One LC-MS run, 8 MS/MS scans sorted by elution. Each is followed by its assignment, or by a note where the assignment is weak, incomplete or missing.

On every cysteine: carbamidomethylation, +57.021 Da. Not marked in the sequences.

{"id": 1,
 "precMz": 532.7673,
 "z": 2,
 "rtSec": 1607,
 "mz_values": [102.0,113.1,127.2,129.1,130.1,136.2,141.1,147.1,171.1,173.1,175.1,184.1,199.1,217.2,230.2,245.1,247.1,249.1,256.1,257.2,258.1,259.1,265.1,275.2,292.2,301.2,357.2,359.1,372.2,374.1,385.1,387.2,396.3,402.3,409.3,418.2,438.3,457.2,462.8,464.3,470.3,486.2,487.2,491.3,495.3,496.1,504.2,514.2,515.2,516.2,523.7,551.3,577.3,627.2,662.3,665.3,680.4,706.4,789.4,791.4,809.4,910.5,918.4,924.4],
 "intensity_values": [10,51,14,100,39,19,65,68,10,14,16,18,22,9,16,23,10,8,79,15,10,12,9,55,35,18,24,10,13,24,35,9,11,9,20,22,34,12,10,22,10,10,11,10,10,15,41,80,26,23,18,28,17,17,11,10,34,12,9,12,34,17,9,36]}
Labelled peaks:
m/z 113.1: a_2
m/z 129.1: y_1-H2O
m/z 136.2: imm Y
m/z 141.1: b_2
m/z 147.1: y_1
m/z 256.1: b_3
m/z 275.2: y_2
m/z 357.2: a_4
m/z 385.1: b_4
m/z 438.3: y_3
m/z 462.8: y_7++
m/z 486.2: a_5
m/z 491.3: y_8++
m/z 496.1: b_5-H2O
m/z 514.2: b_5
m/z 515.2: b_5 isotope
m/z 523.7: parent-H2O++
m/z 551.3: y_4
m/z 627.2: b_6
m/z 662.3: y_5-H2O
m/z 680.4: y_5
m/z 791.4: y_6-H2O
m/z 809.4: y_6
m/z 918.4: b_8
m/z 924.4: y_7
Best candidate: (+26)-GGDEELYKK (strong, 85%)
Modified residues: an acetaldehyde adduct on the N-terminus
Observed mass: 1063.520 Da

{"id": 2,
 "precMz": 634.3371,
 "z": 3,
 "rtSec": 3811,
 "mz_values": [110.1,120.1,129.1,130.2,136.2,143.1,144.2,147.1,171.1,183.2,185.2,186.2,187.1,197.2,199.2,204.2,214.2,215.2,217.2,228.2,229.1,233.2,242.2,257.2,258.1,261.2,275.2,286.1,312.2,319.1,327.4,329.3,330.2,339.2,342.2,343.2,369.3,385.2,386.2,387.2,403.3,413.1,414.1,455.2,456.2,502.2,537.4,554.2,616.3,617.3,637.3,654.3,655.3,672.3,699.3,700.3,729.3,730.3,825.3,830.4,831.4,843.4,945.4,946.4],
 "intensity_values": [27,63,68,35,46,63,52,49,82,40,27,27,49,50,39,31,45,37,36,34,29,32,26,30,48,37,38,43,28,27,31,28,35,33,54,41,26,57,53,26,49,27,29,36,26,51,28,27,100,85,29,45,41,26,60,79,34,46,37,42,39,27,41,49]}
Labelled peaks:
m/z 147.1: y_1
m/z 242.2: b_2
m/z 275.2: y_2
m/z 385.2: y_3-H2O
m/z 403.3: y_3
m/z 413.1: b_8-H2O++ or b_8-NH3++
m/z 502.2: y_4
m/z 554.2: b_5-NH3
m/z 617.3: y_5
m/z 672.3: b_6
m/z 700.3: b_13++
m/z 730.3: y_6
m/z 830.4: y_15++
m/z 831.4: y_7
m/z 946.4: y_8
Best candidate: QINSQTLGLDTLN(deam)VQQK (strong, 85%)
Modified residues: deamidation on N13
Observed mass: 1899.989 Da

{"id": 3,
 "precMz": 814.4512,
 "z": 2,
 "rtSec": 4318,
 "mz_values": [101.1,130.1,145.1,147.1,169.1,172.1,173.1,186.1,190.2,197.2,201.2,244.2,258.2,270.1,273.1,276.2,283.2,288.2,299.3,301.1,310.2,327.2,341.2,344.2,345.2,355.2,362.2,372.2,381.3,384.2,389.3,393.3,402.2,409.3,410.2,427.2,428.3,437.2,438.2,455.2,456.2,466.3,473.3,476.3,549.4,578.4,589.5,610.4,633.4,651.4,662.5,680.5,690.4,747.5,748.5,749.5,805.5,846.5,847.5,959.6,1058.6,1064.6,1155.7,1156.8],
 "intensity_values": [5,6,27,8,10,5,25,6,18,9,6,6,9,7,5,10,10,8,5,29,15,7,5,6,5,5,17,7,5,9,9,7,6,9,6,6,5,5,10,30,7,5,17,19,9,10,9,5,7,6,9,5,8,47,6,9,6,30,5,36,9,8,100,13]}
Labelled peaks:
m/z 130.1: y_1-NH3
m/z 145.1: a_2
m/z 147.1: y_1
m/z 173.1: b_2
m/z 258.2: y_2-H2O
m/z 270.1: b_3-H2O
m/z 276.2: y_2
m/z 288.2: b_3
m/z 327.2: b_4-H2O
m/z 345.2: b_4
m/z 372.2: y_3-NH3
m/z 389.3: y_3
m/z 455.2: b_5-H2O
m/z 473.3: b_5
m/z 476.3: y_4
m/z 578.4: y_11++
m/z 589.5: y_5
m/z 651.4: b_7-H2O
m/z 690.4: y_6
m/z 747.5: y_7
m/z 748.5: y_7 isotope
m/z 805.5: parent-H2O++
m/z 846.5: y_8
m/z 847.5: y_8 isotope
m/z 959.6: y_9
m/z 1058.6: y_10
m/z 1155.7: y_11
m/z 1156.8: y_11 isotope
Best candidate: TAN(deam)GQPVLVGTISIEK (very strong, 98%)
Modified residues: deamidation on N3
Observed mass: 1626.888 Da

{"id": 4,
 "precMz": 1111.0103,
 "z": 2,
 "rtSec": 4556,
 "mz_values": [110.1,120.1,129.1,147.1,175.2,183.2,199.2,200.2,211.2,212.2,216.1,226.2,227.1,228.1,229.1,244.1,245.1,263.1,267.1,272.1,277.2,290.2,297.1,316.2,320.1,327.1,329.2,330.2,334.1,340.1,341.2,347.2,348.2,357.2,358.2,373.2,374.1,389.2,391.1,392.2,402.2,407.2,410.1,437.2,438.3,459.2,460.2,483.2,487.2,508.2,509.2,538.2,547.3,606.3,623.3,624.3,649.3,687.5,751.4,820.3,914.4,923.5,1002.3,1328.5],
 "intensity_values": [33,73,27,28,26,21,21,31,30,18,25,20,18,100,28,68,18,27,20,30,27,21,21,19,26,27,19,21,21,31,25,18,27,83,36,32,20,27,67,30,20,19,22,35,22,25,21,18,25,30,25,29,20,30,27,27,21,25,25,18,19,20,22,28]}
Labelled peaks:
m/z 120.1: imm F
m/z 129.1: y_1-H2O
m/z 147.1: y_1
m/z 200.2: a_2
m/z 211.2: b_2-NH3
m/z 228.1: b_2
m/z 272.1: y_2-H2O
m/z 290.2: y_2
m/z 329.2: a_3
m/z 340.1: b_3-NH3
m/z 357.2: b_3
m/z 437.2: y_3
m/z 487.2: b_4-NH3
m/z 508.2: y_4
m/z 606.3: y_5-NH3
m/z 623.3: y_5
m/z 751.4: y_6
m/z 914.4: y_7
Best candidate: INEFFDQPTQSYQDAFE(me)K (strong, 90%)
Modified residues: methylation on E17
Observed mass: 2220.006 Da

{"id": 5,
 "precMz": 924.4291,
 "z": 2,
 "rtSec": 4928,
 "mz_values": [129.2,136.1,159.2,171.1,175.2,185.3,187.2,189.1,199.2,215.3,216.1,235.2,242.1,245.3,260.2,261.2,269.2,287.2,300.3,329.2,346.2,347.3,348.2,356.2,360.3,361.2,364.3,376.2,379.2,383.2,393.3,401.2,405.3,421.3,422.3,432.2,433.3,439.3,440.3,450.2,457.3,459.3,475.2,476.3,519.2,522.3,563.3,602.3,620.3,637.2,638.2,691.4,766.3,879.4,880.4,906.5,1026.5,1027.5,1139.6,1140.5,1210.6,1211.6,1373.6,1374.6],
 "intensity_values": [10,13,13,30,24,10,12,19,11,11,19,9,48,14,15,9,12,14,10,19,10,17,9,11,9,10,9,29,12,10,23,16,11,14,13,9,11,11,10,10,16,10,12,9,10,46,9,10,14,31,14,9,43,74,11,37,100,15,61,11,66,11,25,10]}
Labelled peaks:
m/z 136.1: imm Y
m/z 171.1: b_2-H2O
m/z 175.2: y_1
m/z 189.1: b_2
m/z 242.1: b_3-H2O
m/z 260.2: b_3
m/z 329.2: b_4-H2O
m/z 347.3: b_4
m/z 376.2: y_2-NH3
m/z 393.3: y_2
m/z 457.3: b_5-H2O
m/z 475.2: b_5
m/z 522.3: y_3
m/z 620.3: b_6-H2O
m/z 637.2: y_4
m/z 766.3: y_5
m/z 879.4: y_6
m/z 880.4: y_6 isotope
m/z 1026.5: y_7
m/z 1027.5: y_7 isotope
m/z 1139.6: y_8
m/z 1140.5: y_8 isotope
m/z 1210.6: y_9
m/z 1373.6: y_10
m/z 1374.6: y_10 isotope
Best candidate: TSASQYALFLEDEW(diox)R (strong, 90%)
Modified residues: dioxidation on W14
Observed mass: 1846.844 Da

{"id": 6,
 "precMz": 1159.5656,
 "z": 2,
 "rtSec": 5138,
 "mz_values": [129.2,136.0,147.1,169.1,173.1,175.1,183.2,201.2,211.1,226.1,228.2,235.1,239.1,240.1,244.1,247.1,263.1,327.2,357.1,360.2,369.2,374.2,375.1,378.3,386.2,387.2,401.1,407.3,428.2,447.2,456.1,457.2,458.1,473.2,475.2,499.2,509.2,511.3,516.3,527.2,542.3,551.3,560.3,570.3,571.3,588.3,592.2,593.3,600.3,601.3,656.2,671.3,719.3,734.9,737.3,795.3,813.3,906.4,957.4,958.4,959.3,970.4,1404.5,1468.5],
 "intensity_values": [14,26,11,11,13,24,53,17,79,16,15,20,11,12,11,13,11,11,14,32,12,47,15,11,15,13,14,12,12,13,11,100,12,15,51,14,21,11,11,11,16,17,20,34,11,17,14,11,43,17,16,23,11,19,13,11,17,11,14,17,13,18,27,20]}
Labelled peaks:
m/z 147.1: y_1
m/z 235.1: a_2
m/z 263.1: b_2
m/z 360.2: b_3
m/z 473.2: b_4
m/z 509.2: y_4
m/z 542.3: y_9++
m/z 656.2: y_5
m/z 719.3: b_6-H2O
m/z 734.9: y_12++
m/z 737.3: b_6 or y_6-H2O
m/z 970.4: y_8
Best candidate: YVPLYTIPQCITNVM(ox)GW(diox)SK (very weak, 35%)
Observed mass: 2317.117 Da

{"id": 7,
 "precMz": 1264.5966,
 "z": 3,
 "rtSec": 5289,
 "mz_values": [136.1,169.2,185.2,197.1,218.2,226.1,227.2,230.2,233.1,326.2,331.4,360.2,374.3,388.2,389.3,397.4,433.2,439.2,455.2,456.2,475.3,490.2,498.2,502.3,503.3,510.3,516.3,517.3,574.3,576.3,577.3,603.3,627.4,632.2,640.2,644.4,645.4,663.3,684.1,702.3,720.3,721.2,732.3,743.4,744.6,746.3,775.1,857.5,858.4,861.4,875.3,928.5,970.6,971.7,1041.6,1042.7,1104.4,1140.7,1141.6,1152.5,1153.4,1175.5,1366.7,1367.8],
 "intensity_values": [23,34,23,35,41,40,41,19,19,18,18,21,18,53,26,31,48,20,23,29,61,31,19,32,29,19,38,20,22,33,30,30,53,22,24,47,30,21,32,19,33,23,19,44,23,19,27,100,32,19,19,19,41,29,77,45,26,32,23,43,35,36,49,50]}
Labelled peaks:
m/z 136.1: imm Y
m/z 218.2: y_2
m/z 230.2: b_2
m/z 331.4: y_3
m/z 388.2: y_4
m/z 439.2: b_4-NH3
m/z 456.2: b_4
m/z 498.2: y_5-H2O
m/z 516.3: y_5
m/z 603.3: b_5
m/z 627.4: y_6-NH3
m/z 644.4: y_6
m/z 684.1: y_13++
m/z 732.3: b_6
m/z 743.4: y_7
m/z 744.6: y_7 isotope
m/z 857.5: y_8
m/z 858.4: y_8 isotope
m/z 861.4: b_7
m/z 928.5: y_18++
m/z 970.6: y_9
m/z 971.7: y_9 isotope
m/z 1041.6: y_10
m/z 1042.7: y_10 isotope
m/z 1104.4: b_9
m/z 1140.7: y_11
m/z 1141.6: y_11 isotope
m/z 1175.5: b_10
m/z 1366.7: y_13
m/z 1367.8: y_13 isotope
Best candidate: DNPQ(deam)FEENEAVPVYDTSGPYGDPEVAINVQQGLAK (weak, 60%); or DN(deam)PQFEENEAVPVYDTSGPYGDPEVAINVQQGLAK (very weak, 35%)
Observed mass: 3790.768 Da

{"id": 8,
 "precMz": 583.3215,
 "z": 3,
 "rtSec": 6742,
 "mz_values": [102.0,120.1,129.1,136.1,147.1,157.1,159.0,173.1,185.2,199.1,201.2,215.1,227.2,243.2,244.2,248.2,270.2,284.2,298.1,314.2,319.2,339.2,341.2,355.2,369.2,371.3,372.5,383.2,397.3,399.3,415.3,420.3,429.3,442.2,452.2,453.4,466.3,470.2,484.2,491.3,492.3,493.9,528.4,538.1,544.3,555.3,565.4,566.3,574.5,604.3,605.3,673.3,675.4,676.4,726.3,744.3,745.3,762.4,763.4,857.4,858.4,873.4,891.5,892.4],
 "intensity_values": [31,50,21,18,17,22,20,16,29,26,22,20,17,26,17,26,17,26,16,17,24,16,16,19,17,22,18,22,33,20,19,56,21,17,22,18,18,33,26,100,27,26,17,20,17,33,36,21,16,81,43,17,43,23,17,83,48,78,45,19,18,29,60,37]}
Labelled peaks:
m/z 120.1: imm F
m/z 129.1: y_1-H2O
m/z 147.1: y_1
m/z 199.1: b_3++
m/z 248.2: y_2
m/z 284.2: b_2
m/z 319.2: y_3
m/z 369.2: a_3
m/z 397.3: b_3
m/z 420.3: y_4
m/z 429.3: b_7++
m/z 491.3: y_5
m/z 492.3: y_5 isotope
m/z 493.9: b_8++ or y_10-H2O++
m/z 528.4: b_9-H2O++
m/z 544.3: b_4
m/z 604.3: y_6
m/z 605.3: y_6 isotope
m/z 673.3: b_5
m/z 675.4: y_7
m/z 726.3: b_6-H2O
m/z 744.3: b_6
m/z 745.3: b_6 isotope
m/z 762.4: y_8
m/z 763.4: y_8 isotope
m/z 857.4: b_7
m/z 891.5: y_9
m/z 892.4: y_9 isotope
Best candidate: (+26)-EKIFEALESALATATK (weak, 60%)
Observed mass: 1746.943 Da

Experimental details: Source species: Salmonella phage SPN3US. Sample conditions: material: cells; medium: M9CA medium with glucose. The protein sample was treated with trypsin for digestion. The mass spectrometer used for acquisition was Orbitrap Fusion Lumos. Expect fragment mass errors of up to 0.5 m/z.